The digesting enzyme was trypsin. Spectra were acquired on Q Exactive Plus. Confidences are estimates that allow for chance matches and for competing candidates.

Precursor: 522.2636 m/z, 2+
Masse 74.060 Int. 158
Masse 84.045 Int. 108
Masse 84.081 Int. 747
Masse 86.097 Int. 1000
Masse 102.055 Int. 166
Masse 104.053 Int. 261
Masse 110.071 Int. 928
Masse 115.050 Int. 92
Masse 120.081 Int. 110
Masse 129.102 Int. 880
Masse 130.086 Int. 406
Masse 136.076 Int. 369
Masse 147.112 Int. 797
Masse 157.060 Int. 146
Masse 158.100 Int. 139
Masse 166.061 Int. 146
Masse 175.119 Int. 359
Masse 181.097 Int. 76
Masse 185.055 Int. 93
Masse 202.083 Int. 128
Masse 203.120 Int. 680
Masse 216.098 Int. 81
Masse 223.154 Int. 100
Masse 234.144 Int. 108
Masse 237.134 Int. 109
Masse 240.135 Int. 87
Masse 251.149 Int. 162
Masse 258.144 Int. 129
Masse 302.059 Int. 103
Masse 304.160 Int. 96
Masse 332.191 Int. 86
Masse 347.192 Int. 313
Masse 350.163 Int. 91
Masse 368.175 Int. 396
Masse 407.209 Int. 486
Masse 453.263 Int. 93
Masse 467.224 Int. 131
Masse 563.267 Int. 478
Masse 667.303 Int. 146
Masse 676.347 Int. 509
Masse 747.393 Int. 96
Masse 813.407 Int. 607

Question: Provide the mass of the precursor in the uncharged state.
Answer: That works out to 1042.513 Da: (m/z − 1.00728) × 2.

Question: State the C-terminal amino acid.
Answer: Lysine [K].

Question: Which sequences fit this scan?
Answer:
1. MVHLTDAEK [high, 99%]

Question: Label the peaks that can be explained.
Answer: y1 147.112; y3 347.192; y5 563.267; y6 676.347; y7 813.407; y7(2+) 407.209; b3 368.175; y1-H2O 129.102; y1-NH3 130.086; y2-H2O 258.144; b3-H2O 350.163; a2 203.120; int(HL-CO) 223.154; int(VH) 237.134; int(HL) 251.149; int(HLTD) 467.224; imm. T 74.060; imm. E-H2O 84.045; imm. K-NH3 84.081; imm. L/I 86.097; imm. E 102.055; imm. M 104.053; imm. H 110.071

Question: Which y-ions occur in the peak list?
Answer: y1, y3, y5, y6 and y7.